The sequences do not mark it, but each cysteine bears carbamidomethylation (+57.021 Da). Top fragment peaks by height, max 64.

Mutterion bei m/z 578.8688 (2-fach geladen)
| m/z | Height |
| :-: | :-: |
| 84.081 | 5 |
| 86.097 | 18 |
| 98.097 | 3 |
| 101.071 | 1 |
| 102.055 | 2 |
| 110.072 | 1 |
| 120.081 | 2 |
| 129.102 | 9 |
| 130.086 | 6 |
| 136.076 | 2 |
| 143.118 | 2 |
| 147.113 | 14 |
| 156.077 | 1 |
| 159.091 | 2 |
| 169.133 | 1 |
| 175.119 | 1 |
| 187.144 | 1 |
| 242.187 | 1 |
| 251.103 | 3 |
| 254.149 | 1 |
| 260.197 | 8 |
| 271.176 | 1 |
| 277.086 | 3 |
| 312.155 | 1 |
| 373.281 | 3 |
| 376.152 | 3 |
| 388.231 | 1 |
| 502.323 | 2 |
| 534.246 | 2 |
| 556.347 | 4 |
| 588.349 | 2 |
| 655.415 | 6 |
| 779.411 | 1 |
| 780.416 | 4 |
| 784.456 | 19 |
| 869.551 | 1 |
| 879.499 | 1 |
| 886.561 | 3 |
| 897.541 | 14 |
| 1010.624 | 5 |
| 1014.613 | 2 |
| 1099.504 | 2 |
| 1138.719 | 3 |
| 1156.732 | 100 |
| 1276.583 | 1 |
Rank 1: AVIKGSVEILK
Confidence in the match: very high
Next best: none in contention
Modifications: none
Formula: C53H97N13O15
Matched intensity: 81%
Cleavages seen: 5 of 10
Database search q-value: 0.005
Neutral mass: 1155.723 Da
Order taken from the database: A1-S6
Explained peaks: 84.08 imm. K-NH3 | 86.10 imm. L/I | 102.06 imm. E | 129.10 y1-H2O | 130.09 y1-NH3 | 143.12 a2 | 147.11 y1 | 242.19 y2-H2O | 260.20 y2 | 373.28 y3 | 502.32 y4 | 556.35 b6 | 655.42 b7 | 784.46 b8 | 869.55 a9 | 897.54 b9 | 1010.62 b10 | 1156.73 prec

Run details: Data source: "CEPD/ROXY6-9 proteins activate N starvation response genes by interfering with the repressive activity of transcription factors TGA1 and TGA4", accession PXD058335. Material from Arabidopsis thaliana was analysed. Recorded for this sample: strain: Col-0; material: root; treatment: biotin 150 µM, 1 h; extract: streptavidin pull-down of biotinylated proteins. Cleaved with trypsin. Data were collected on Q Exactive HF. Fragment m/z values are singly charged equivalents where a charge could be assigned, and as recorded otherwise.